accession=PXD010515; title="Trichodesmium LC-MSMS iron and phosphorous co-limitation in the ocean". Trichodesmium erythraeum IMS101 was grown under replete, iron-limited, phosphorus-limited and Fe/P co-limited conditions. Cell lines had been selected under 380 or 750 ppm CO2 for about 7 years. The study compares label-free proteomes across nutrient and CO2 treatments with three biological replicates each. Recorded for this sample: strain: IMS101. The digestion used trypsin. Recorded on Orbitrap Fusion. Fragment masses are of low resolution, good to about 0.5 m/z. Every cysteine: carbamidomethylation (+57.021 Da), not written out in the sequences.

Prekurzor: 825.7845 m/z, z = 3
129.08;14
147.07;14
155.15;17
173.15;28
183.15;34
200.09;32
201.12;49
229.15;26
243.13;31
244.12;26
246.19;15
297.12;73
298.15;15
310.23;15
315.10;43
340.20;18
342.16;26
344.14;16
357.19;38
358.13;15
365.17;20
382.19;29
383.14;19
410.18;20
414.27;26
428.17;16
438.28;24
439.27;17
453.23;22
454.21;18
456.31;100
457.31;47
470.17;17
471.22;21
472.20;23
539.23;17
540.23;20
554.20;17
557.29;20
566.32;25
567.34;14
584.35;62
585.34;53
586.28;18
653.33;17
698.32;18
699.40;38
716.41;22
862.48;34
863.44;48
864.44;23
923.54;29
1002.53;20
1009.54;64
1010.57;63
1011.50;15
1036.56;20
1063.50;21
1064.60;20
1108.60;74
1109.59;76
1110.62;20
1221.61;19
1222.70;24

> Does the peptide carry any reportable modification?
No modifications to list.

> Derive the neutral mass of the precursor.
Multiplying (m/z − 1.00728) by 3 gives a neutral mass of 2474.332 Da.

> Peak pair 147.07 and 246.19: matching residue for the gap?
Gap 99.12: valine (V), residue mass 99.07.

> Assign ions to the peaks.
147.07 -> y1+, 246.19 -> y2+, 456.31 -> y4+, 584.35 -> y5+, 699.40 -> y6+, 862.48 -> y7+, 1009.54 -> y8+, 1108.60 -> y9+, 1221.61 -> y10+, 201.12 -> b2+, 315.10 -> b3+, 428.17 -> b4+, 557.29 -> b5+, 129.08 -> y1-H2O+, 438.28 -> y4-H2O+, 297.12 -> b3-H2O+, 410.18 -> b4-H2O+, 539.23 -> b5-H2O+, 540.23 -> b5-NH3+, 653.33 -> b6-NH3+, 173.15 -> a2+, 229.15 -> y2-NH3+ or y4++

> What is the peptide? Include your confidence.
EANIELLDLDQIVFYDKPLVK, secure, 99%

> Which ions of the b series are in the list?
b2, b3, b4 and b5.